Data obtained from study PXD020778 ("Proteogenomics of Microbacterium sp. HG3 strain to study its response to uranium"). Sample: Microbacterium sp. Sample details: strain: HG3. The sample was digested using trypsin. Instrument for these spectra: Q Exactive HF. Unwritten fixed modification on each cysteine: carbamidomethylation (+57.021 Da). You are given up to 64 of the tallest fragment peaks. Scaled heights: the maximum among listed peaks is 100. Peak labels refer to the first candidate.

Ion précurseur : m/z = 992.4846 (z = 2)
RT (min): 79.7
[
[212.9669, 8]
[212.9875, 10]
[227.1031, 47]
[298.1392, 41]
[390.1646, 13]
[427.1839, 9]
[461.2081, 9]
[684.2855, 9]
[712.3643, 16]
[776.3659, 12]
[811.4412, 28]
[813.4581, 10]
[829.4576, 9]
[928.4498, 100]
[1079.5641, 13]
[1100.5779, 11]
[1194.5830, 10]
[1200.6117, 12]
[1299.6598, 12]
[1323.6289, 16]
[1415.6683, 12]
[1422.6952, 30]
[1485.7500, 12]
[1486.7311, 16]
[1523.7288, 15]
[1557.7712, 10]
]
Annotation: 829.46: y7, 1079.56: y9, 1194.58: y10, 1323.63: y11, 1422.70: y12, 1523.73: y13, 390.16: b3, 461.21: b4, 298.14: internal PEA
Proposed peptide: YPEATVEDSYAIQGVWR - good, 90%
Mods: none
Molecular formula: C90H130N22O29
Share of listed intensity explained: 32%
Bonds covered: 7 of 16
Measured neutral mass: 1982.955 Da
Residues whose order the peaks leave open: Y1-E3, S9-Y10, A11-R17